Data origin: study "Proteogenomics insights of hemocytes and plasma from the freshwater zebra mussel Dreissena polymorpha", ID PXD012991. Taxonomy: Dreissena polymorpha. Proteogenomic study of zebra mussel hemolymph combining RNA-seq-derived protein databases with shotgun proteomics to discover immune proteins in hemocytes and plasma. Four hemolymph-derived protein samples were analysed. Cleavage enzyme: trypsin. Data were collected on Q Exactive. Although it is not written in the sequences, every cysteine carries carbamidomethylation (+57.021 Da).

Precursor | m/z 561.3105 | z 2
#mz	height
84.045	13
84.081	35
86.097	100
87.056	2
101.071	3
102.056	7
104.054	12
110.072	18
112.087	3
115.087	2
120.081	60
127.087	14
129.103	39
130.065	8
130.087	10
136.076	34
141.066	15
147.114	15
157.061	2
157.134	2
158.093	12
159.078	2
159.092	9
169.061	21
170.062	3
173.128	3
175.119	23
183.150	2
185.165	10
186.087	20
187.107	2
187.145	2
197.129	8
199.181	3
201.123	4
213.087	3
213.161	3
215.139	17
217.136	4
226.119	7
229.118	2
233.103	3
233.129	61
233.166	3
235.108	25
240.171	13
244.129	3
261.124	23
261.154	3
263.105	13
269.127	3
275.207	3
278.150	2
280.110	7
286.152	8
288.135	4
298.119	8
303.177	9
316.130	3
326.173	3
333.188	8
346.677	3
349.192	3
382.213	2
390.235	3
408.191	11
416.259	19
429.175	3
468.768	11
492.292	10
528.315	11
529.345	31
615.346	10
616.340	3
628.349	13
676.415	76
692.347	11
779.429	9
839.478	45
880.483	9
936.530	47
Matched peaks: y1 at 175.119; y2 at 303.177; y3 at 416.259; y4 at 529.345; y5 at 676.415; y6 at 839.478; y7 at 936.530; y7++ at 468.768; b2 at 186.087; y2-NH3 at 286.152; b2-NH3 at 169.061; b4-NH3 at 429.175; a2 at 158.093; internal PY-CO at 233.129; internal PY at 261.124; internal PYF at 408.191; Q-NH3 immonium at 84.045; L/I immonium at 86.097; N immonium at 87.056; Q immonium at 101.071; R-NH3 immonium at 112.087; F immonium at 120.081; Y immonium at 136.076
Match: ANPYFLLQR
Chance of being right: 99%
PTMs: none
Molecular formula: C53H80N14O13
Calculated mass: 1120.6029 Da
Matched intensity: 58%
Bonds covered: 7 of 8
Protein match: TBC1 domain family member 9 (DPMN_053640, A0A9D4CMH3)
Residues: 20-28
Species: Dreissena polymorpha
Measured neutral mass: 1120.606 Da
Order not shown by the fragments: A1-N2